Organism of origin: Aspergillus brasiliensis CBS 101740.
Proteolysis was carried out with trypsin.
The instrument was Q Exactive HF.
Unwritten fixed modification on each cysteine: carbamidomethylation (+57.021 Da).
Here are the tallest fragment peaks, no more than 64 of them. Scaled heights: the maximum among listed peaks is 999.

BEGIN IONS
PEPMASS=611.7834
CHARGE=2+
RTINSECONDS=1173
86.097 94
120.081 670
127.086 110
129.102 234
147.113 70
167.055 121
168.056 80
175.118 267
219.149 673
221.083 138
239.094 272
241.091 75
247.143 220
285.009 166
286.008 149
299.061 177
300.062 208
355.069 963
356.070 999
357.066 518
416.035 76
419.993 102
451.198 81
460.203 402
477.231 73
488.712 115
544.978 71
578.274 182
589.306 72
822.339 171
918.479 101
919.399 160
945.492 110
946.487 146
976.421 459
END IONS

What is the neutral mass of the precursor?
1221.552 Da, i.e. (m/z − 1.00728) × 2.

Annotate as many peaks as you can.
a2 = 219.149 | imm F = 120.081 | y9 = 976.421 | y8 2+ = 460.203 | y1-H2O = 129.102 | b2 = 247.143 | y5 = 578.274 | y7 = 822.339 | y8 = 919.399 | y9 2+ = 488.712 | y8-H2O 2+ = 451.198 | y4 = 477.231 | y1 = 147.113

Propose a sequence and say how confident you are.
VFGPDETESNK
Probability correct: 99%

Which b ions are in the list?
b2.

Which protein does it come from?
Xylulose 5-phosphate/Fructose 6-phosphate phosphoketolase N-terminal domain-containing protein (ASPBRDRAFT_137379, A0A1L9U589), residues 434 to 444.

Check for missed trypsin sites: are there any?
No missed sites.

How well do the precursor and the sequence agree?
Referenced to the computed m/z of 611.7829, the error is +0.7 ppm.